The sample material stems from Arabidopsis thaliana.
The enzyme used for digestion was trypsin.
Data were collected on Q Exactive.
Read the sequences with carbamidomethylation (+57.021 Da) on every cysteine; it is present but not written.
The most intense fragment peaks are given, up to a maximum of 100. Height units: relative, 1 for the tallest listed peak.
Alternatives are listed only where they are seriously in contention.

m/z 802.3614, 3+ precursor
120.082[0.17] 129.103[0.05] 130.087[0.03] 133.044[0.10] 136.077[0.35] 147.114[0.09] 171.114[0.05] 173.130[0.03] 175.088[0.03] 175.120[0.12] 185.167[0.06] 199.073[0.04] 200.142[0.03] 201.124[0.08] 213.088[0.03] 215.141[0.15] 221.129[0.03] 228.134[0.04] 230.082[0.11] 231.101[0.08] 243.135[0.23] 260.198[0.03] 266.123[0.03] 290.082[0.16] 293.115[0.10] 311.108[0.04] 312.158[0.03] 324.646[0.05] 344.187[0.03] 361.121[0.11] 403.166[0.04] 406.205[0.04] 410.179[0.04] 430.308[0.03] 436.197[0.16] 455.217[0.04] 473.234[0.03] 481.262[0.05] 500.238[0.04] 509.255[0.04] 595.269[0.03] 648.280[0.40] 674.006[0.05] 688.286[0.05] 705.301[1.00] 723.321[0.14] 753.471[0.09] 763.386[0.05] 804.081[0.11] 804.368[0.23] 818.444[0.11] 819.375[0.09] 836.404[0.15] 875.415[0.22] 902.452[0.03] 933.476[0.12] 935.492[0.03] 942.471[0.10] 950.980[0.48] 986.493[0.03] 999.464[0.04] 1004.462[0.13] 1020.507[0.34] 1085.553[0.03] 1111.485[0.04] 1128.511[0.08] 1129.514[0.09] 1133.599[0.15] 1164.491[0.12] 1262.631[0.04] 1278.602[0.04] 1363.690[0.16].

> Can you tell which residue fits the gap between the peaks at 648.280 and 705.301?
A residue mass of 57.021, that of glycine (G), matches the observed gap of 57.021.

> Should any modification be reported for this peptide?
Affirmative: oxidation on M2.

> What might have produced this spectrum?
1) YM[Oxidation]VANQLYELCEAVGPDCTR (firm, 99%)

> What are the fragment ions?
705.301 [y6], 648.280 [y5], 136.077 [Imm-Y], 804.368 [y7], 243.135 [int(EL)], 875.415 [y8], 436.197 [y3], 290.082 [int(CE)], 836.404 [b7], 215.141 [int(EL-CO)], 723.321 [b6], 1004.462 [y9], 1164.491 [y10], 175.120 [y1], 361.121 [int(CEA)], 293.115 [int(YE)], 133.044 [Imm-C(cam)], 1129.514 [b9 isotope], 819.375 [b7-NH3], 1128.511 [b9], 171.114 [int(VA)], 688.286 [y6-NH3], 324.646 [y5^2], 403.166 [int(ELC)], 311.108 [b2], 1111.485 [b9-NH3], 410.179 [b3], 999.464 [b8], 228.134 [int(AVG)], 595.269 [b5], 213.088 [int(PD)]

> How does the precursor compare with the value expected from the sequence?
Since the calculated m/z is 802.3572, the error works out to +5.2 ppm.

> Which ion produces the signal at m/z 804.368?
It is y7 at m/z 804.368: the last 7 residues (VGPDCTR), charge 1+.